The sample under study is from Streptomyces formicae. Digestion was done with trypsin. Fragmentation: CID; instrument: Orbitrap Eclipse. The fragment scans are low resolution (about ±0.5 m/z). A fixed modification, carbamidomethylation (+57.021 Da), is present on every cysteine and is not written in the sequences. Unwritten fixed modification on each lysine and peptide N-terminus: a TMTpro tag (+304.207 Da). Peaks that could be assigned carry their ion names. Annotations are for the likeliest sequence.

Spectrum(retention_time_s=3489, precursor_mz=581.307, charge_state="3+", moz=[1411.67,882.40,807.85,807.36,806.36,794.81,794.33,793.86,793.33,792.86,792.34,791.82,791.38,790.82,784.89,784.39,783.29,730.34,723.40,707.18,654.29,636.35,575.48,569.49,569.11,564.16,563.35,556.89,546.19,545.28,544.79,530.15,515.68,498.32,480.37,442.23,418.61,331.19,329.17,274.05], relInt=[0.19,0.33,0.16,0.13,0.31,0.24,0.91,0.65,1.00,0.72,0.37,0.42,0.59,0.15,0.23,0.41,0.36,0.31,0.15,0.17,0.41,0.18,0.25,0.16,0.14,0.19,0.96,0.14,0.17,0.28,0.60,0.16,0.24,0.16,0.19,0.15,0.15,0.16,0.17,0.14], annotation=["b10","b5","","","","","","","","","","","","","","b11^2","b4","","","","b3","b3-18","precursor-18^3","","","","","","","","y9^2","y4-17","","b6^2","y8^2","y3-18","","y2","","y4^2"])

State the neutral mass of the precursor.
1740.899 Da, which is the difference m/z − 1.00728 multiplied by 3.

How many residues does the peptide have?
12 residues.

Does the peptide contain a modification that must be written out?
None to report.

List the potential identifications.
#1 YADEVIAESERR (very high)

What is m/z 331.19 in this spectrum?
The identity of the m/z 331.19 peak is y2: the last 2 residues (RR), charge 1+.